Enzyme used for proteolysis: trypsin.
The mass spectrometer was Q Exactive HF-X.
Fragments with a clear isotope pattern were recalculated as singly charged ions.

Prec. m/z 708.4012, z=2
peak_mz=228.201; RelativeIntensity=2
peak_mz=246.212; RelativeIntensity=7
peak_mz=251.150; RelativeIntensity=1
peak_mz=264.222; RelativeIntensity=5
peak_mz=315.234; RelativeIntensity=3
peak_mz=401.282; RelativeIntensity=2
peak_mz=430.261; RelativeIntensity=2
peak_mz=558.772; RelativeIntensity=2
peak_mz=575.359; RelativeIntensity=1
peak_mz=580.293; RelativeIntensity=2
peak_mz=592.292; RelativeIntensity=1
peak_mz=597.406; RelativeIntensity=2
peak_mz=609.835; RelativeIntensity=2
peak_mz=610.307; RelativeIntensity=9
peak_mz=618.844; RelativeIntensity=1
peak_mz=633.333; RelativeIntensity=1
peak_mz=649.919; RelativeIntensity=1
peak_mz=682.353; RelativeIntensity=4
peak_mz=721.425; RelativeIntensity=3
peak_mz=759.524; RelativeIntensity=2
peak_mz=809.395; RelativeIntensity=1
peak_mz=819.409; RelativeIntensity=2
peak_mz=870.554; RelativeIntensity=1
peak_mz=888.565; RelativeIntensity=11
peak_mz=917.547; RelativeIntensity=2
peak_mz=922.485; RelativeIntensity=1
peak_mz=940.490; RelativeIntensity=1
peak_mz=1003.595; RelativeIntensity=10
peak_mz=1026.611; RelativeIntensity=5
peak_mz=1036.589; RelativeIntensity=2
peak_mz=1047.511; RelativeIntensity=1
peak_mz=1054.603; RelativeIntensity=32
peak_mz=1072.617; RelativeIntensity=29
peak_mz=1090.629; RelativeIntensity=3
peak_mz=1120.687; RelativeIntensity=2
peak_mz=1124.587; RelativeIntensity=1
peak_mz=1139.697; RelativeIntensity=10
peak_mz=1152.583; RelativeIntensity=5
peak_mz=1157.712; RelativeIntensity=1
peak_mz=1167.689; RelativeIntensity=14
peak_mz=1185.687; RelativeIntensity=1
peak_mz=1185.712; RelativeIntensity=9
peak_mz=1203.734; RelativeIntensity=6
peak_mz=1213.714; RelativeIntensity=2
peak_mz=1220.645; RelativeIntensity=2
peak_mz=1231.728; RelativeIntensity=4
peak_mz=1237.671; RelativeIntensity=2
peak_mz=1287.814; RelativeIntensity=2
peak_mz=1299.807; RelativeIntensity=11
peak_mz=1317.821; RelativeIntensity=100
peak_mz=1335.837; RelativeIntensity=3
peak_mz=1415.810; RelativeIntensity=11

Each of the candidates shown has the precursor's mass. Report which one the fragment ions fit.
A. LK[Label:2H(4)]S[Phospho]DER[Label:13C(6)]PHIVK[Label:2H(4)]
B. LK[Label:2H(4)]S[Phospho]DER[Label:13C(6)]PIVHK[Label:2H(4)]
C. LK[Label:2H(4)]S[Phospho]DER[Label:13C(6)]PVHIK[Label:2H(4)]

C: LK[Label:2H(4)]S[Phospho]DER[Label:13C(6)]PVHIK[Label:2H(4)]. b and y ions matched in the spectrum: 7 for A, 7 for B and 10 for C.

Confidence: 99%
Fragment ions: 228.201 -> b2-H2O | 246.212 -> b2 | 264.222 -> y2 | 315.234 -> b3-H3PO4 | 401.282 -> y3 | 430.261 -> b4-H3PO4 | 597.406 -> y5 | 633.333 -> b10^2 | 721.425 -> b6-H3PO4 | 759.524 -> y6 | 819.409 -> b6 | 870.554 -> y7-H2O | 888.565 -> y7 | 917.547 -> b8-H3PO4 | 1003.595 -> y8 | 1054.603 -> b9-H3PO4 | 1072.617 -> y9-H3PO4 | 1124.587 -> a9 | 1152.583 -> b9 | 1167.689 -> b10-H3PO4 | 1415.810 -> prec